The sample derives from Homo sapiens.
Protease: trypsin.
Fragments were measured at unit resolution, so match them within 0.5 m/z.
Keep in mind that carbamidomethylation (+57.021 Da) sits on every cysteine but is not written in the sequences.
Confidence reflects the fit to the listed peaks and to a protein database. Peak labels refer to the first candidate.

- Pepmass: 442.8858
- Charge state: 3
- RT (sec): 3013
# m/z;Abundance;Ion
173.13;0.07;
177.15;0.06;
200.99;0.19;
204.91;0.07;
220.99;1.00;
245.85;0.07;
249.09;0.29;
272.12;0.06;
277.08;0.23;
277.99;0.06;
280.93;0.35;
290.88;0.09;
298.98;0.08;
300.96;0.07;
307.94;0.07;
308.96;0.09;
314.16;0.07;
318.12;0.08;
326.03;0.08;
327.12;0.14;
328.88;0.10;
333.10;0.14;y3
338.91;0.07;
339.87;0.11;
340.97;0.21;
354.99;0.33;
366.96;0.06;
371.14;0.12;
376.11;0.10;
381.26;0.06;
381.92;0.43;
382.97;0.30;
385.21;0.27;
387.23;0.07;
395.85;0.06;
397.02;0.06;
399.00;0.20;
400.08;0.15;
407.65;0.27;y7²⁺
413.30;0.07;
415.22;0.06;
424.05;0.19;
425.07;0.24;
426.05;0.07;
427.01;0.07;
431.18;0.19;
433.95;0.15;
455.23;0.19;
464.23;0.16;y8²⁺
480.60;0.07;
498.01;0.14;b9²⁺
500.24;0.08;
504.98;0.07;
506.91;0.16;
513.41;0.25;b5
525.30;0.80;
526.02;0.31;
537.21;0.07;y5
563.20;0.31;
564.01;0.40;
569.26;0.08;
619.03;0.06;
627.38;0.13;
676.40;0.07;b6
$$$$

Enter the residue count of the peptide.
Length: 12 residues.

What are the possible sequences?
GNEVLYNGFTGR (0.99)

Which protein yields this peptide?
DNA-directed RNA polymerase II subunit RPB2 (POLR2B, P30876), residues 1024 to 1035.

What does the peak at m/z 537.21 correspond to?
Identity of m/z 537.21: y5 - the last 5 residues (GFTGR), charge 1+.

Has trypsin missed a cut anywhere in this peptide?
Zero.